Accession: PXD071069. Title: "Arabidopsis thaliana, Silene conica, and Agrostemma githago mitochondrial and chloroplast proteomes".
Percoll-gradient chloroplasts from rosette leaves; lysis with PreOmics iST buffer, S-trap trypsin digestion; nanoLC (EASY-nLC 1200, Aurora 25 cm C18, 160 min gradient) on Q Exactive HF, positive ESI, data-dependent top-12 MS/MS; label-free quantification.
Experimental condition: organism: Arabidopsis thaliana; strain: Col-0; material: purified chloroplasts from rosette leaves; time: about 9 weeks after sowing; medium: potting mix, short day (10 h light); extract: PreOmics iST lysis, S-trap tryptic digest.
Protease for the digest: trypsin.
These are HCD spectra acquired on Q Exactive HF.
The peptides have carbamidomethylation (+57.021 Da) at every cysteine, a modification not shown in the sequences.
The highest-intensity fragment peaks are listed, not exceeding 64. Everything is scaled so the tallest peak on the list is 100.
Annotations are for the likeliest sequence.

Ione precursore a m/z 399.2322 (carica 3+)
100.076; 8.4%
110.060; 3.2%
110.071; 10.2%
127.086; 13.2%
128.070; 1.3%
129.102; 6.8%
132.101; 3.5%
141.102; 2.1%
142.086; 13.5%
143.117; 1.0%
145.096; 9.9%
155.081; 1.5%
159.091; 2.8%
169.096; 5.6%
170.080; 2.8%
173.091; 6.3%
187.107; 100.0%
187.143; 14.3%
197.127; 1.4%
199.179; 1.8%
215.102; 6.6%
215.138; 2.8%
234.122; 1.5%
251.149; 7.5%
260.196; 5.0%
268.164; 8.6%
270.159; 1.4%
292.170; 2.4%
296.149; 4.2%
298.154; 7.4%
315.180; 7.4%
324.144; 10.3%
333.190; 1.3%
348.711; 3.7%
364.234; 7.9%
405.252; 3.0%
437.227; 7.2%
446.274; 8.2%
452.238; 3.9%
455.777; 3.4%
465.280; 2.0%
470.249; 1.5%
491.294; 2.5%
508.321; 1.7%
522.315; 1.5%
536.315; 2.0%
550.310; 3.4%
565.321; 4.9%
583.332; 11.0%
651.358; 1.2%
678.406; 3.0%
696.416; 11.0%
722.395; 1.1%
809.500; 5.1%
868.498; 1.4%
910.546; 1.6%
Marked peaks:
imm(H) 110.07
y1 132.10
AT-28 internal 145.10
AT-18 internal 155.08
imm(W) 159.09
AT internal 173.09
a2 187.11
TI-28 internal 187.14
TI-18 internal 197.13
b2 215.10
TI internal 215.14
LH internal 251.15
y2 260.20
y4^2 292.17
HW-28 internal 296.15
WK internal 315.18
HW internal 324.14
y5^2 348.71
ILH internal 364.23
y6^2 405.25
LHW internal 437.23
y3 446.27
HWK internal 452.24
y7^2 455.78
TILH internal 465.28
y8^2 491.29
ILHW internal 550.31
y4-18 565.32
y4 583.33
y5 696.42
y6 809.50
y7 910.55
Top candidate: DVATILHWKL
Est. probability: 99%
Formula: C57H90N14O14 | Monoisotopic mass: 1194.6761 Da | Precursor mass error: -1.1 ppm | Intensity explained: 75% | Cleavages seen: 8 of 9 | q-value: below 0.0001 | Protein: Beta carbonic anhydrase 1, chloroplastic (BCA1, P27140) | Position in protein: 338-347 | Measured neutral mass: 1194.675 Da